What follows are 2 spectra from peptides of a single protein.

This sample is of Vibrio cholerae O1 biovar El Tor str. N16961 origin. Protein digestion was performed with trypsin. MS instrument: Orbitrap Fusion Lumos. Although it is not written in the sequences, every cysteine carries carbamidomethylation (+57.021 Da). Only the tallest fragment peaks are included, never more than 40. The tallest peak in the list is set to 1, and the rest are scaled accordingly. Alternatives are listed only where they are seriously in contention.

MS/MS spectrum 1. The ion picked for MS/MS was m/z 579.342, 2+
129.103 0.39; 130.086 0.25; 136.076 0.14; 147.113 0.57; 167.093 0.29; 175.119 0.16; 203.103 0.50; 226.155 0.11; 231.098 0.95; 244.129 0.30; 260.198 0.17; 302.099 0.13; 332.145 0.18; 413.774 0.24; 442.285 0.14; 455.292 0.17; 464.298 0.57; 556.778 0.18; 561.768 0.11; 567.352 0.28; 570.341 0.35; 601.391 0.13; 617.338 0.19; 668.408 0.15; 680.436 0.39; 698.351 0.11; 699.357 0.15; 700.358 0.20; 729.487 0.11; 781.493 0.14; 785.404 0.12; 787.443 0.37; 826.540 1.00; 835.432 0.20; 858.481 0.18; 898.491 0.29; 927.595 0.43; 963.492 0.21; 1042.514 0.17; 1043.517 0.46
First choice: TETPKVELIK - very strong
Assigned peaks:
ion	m/z
y7	826.540
b2	231.098
y1	147.113
y8^2+	464.298
a2	203.103
y8	927.595
internal PKVELI	680.436
y1-18	129.103
precursor-18^2+	570.341
b8	898.491
internal PKVEL	567.352
y1-17	130.086
y7^2+	413.774
b3	332.145
y2	260.198
y8-18^2+	455.292
y5	601.391
b7	785.404
internal PK	226.155
y6	729.487
Likely co-fragmented peptide: DDAAGLQISNR (2+), giving y1 175.119, b3 302.099, y5 617.338, y7 787.443, y8 858.481

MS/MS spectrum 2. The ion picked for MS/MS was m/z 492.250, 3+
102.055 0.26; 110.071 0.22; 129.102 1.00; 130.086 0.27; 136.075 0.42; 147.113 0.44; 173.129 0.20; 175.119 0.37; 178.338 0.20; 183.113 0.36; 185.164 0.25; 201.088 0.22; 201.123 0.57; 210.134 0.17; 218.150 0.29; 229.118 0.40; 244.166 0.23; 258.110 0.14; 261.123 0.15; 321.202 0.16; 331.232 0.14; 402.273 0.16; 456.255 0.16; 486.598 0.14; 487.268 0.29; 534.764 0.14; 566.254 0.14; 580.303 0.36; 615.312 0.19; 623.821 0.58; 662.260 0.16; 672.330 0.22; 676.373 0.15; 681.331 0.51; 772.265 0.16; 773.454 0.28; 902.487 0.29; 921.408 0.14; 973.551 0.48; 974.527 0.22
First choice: LDSGEAEDQKALAK - very strong
Assigned peaks:
ion	m/z
y1-18	129.102
y12^2+	623.821
a2	201.123
y13^2+	681.331
y9	973.551
y1	147.113
b2	229.118
y11^2+	580.303
y9^2+	487.268
y2	218.150
y8	902.487
y7	773.454
y1-17	130.086
immonium E	102.055
internal EA	201.088
y13-18^2+	672.330
y12-17^2+	615.312
y6-17^2+	321.202
y4	402.273
internal GEA	258.110
y3	331.232

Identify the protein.
ParB family protein (VC_A1114, Q9KKJ3).

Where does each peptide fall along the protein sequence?
LDSGEAEDQKALAK (166-179), TETPKVELIK (278-287).

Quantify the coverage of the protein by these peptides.
Together they cover 24 out of 323 residues (7%).